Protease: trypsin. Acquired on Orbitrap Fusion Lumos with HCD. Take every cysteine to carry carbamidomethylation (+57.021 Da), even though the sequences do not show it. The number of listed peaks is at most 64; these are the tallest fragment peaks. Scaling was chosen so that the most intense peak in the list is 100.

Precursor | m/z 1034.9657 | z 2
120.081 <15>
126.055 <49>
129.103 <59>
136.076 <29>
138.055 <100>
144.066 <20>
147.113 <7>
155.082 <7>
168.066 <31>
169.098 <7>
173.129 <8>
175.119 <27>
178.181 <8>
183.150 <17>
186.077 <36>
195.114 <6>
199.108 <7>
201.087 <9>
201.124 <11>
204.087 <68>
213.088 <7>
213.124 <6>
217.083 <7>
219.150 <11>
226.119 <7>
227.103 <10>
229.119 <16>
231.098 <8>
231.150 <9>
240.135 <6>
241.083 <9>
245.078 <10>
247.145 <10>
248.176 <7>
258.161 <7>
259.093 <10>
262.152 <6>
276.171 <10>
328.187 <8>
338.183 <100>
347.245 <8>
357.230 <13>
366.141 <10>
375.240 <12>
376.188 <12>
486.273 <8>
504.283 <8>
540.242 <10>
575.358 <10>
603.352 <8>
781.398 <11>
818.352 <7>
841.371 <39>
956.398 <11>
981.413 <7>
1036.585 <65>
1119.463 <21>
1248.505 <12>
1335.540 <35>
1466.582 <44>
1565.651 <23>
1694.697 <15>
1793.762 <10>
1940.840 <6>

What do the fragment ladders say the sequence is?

The precursor has m/z 1034.9657 and charge 2+, which gives a neutral mass of 2067.917 Da.

y series, C-terminal residue first, counted from water plus a proton (19.018):
y1 175.119: +156.101 = R
y2 338.183: +163.064 = Y
y4 540.242: +202.059 = a gap that may be A + M, or D + S (this step gives no order)
y? 841.371: +301.129 = residues not identified by this step
y? 956.398: +115.027 = a mass that would fit D
y? 1119.463: +163.065 = Y
y? 1248.505: +129.042 = E
y? 1335.540: +87.035 = S
y? 1466.582: +131.042 = M
y? 1565.651: +99.069 = V
y? 1694.697: +129.046 = E
y? 1793.762: +99.065 = V
y? 1940.840: +147.078 = F
Last y ion to whole peptide (MH+): 128.08 = K

Start at 1.007 (a proton) and follow the b series from the N-terminus:
b2 276.171: +275.164 = a gap that may be F + K (this step gives no order)
b3 375.240: +99.069 = V
b4 504.283: +129.043 = E
b5 603.352: +99.069 = V

Result: KFVEVMSEY<gap 115.027><gap 301.129><gap 202.059>YR, incomplete where a mass is shown.

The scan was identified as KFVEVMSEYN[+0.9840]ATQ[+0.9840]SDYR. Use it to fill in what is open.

The gap of 115.027 is N[+0.9840], calculated 115.027.
The gap of 301.129 is ATQ[+0.9840], calculated 301.127.
The gap of 202.059 is SD, calculated 202.059.
Peptide mass: 2067.910 Da (calculated).

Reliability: almost certain, 99%
Ions assigned: 338.183 is y2, 1466.582 is y12, 841.371 is y7, 1335.540 is y11, 136.076 is imm(Y), 175.119 is y1, 1565.651 is y13, 1119.463 is y9, 229.119 is internal VE, 1694.697 is y14, 120.081 is imm(F), 357.230 is b3-H2O, 375.240 is b3, 376.188 is internal FVE, 1248.505 is y10, 956.398 is y8, 201.124 is internal VE-CO, 219.150 is internal FV-CO, 1793.762 is y15, 540.242 is y4, 276.171 is b2, 247.145 is internal FV, 575.358 is a5, 231.098 is internal TQ[+0.9840], 603.352 is b5, 504.283 is b4, 328.187 is internal VEV, 486.273 is b4-H2O, 347.245 is a3, 217.083 is internal SE, 248.176 is a2, 258.161 is b2-H2O, 213.088 is internal TQ[+0.9840]-H2O, 1940.840 is y16